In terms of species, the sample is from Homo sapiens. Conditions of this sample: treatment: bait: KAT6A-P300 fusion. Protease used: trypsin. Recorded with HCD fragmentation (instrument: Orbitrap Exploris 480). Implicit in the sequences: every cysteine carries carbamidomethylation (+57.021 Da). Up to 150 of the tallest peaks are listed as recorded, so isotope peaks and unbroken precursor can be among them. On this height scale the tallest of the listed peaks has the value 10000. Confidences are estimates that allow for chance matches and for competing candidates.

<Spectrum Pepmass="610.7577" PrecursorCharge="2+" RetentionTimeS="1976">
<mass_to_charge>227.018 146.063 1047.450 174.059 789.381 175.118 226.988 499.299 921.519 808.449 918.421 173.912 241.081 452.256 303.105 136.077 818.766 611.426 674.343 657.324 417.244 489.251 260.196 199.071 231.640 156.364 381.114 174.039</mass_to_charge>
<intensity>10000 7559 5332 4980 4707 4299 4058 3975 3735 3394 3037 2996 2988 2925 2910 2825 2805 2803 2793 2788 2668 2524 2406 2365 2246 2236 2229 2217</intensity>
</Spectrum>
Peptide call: (+42.01)-MEEDQELER - very strong
PTMs: acetylation on the N-terminus | Monoisotopic mass: 1219.5027 Da | Precursor mass error: -1.5 ppm | Intensity explained: 41% | Taxon: Homo sapiens
Matched peaks:
175.118 → y1
417.244 → y3
674.343 → y5
789.381 → y6
918.421 → y7
1047.450 → y8
174.059 → b1
303.105 → b2
657.324 → y5-NH3
146.063 → a1